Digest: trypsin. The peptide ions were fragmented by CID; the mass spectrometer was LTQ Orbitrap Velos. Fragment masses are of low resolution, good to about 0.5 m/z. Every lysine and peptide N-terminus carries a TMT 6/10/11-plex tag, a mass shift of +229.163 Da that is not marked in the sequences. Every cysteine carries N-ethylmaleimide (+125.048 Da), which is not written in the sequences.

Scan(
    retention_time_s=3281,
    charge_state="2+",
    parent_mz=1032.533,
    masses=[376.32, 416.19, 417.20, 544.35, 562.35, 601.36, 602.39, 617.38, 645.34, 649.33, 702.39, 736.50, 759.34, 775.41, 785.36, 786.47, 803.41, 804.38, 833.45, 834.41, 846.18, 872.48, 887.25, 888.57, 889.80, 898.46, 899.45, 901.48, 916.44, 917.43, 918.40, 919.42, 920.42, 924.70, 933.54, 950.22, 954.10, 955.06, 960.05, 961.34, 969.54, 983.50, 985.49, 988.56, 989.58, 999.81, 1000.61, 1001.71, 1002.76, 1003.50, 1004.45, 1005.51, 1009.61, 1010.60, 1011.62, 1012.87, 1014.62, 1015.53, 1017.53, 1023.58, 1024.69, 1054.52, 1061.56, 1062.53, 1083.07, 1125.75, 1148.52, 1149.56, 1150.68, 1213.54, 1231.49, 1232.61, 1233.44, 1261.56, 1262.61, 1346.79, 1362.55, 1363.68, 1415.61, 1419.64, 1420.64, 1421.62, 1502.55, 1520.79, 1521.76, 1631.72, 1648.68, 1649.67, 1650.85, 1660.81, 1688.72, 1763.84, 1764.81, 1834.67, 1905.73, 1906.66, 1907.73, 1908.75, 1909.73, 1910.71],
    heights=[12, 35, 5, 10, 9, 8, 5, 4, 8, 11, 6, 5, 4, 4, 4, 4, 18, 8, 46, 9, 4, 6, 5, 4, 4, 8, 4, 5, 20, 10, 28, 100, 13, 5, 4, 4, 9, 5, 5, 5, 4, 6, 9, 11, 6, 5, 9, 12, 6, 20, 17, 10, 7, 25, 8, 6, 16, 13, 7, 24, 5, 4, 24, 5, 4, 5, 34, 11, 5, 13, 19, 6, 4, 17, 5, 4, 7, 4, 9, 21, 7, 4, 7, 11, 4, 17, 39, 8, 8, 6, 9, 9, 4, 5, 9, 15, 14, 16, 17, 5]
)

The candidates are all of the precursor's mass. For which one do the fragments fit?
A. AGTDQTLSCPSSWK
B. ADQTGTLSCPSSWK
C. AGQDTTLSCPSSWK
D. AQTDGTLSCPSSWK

Selected: B, ADQTGTLSCPSSWK.

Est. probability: 0.99
Matched peaks:
- y1+, 376.32
- b2+, 416.19
- b2+ 13C, 417.20
- b3+ or y2-H2O+, 544.35
- y2+, 562.35
- a4+, 617.38
- b4+, 645.34
- y3+, 649.33
- b5+, 702.39
- y4+, 736.50
- a6+, 775.41
- b6-H2O+, 785.36
- b6+, 803.41
- b6+ 13C, 804.38
- y5+, 833.45
- y5+ 13C, 834.41
- b7-H2O+, 898.46
- b7+, 916.44
- b7+ 13C, 917.43
- b8-H2O+, 985.49
- b8+, 1003.50
- b8+ 13C, 1004.45
- p-H2O++, 1023.58
- y6+, 1061.56
- y6+ 13C, 1062.53
- y7+, 1148.52
- y7+ 13C, 1149.56
- b9-H2O+, 1213.54
- b9+, 1231.49
- b9+ 13C, 1232.61
- y8+, 1261.56
- y8+ 13C, 1262.61
- b11+, 1415.61
- y10+, 1419.64
- y10+ 13C, 1420.64
- y11+, 1520.79
- y11+ 13C, 1521.76
- y12-NH3+, 1631.72
- y12+, 1648.68
- y12+ 13C, 1649.67
- a13+, 1660.81
- b13+, 1688.72
- y13+, 1763.84
- y13+ 13C, 1764.81